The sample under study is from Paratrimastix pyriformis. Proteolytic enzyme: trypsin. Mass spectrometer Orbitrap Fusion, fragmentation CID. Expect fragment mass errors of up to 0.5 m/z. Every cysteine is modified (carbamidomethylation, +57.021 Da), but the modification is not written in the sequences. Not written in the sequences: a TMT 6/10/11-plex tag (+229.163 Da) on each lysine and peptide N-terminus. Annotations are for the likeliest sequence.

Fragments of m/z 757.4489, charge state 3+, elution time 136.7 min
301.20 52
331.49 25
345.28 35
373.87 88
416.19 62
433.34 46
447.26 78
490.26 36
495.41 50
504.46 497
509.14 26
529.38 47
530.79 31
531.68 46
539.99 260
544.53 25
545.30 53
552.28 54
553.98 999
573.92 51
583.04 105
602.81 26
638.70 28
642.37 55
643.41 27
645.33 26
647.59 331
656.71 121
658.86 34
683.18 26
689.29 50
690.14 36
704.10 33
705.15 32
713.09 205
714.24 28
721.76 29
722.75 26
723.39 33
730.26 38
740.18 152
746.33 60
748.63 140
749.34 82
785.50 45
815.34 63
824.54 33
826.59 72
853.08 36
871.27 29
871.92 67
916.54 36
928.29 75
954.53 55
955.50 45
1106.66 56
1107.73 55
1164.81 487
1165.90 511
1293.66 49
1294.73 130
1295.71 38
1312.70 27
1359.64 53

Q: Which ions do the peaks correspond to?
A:
mz,ion
301.20,b(1)
345.28,b(5)^2
373.87,b(6)^2
416.19,y(3)
447.26,b(7)^2
504.46,b(8)^2
529.38,y(4)
552.28,b(4)
553.98,b(9)^2
583.04,y(10)^2
642.37,y(5)
643.41,y(5) isotope
658.86,b(11)^2
746.33,b(6)
749.34,b(13)-H2O^2
826.59,y(7)
954.53,y(8)
1106.66,b(9)
1164.81,y(10)

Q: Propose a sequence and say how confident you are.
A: APPGHGFNVPIQALLILQR (99%)

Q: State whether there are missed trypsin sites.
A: Zero missed sites.

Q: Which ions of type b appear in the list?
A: b1, b4, b5, b6, b7, b8, b9 and b11.

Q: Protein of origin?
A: 5'-3' exoribonuclease 1 (PAPYR_3247, A0ABQ8UN46), residues 1318 to 1336.

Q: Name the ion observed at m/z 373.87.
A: The signal at m/z 373.87 corresponds to b(6)^2, namely the first 6 residues (APPGHG), charge 2+.